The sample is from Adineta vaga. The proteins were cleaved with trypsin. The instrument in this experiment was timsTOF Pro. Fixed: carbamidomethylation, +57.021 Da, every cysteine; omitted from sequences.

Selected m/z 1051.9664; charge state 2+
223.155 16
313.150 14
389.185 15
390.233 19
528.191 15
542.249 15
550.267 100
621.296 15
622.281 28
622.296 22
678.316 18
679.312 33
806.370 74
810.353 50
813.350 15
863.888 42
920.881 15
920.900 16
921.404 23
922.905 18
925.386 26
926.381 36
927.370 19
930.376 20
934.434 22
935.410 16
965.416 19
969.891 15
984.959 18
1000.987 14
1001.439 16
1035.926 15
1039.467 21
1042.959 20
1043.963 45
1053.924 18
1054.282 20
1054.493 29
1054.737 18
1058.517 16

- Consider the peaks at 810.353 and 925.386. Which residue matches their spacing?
  Observed difference: 115.033. Matching residue: aspartate (D). Residue mass: 115.027.

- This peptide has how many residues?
  It has 18 residues.

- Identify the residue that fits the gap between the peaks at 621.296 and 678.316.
  Between the peaks lies a gap of 57.020, matching glycine (G), for which the residue mass is 57.021.

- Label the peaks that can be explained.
  y4 (390.23) | y5 (550.27) | y6 (679.31) | y7 (810.35) | y8 (925.39) | y16^2 (920.90) | b5 (621.30) | b6 (678.32) | b7 (806.37) | b8 (934.43) | b16-17^2 (920.88) | p-18^2 (1042.96) | y16^2+i (921.40)

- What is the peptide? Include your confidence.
  YVDDKGQQMIDMECGSVK (high, 99%)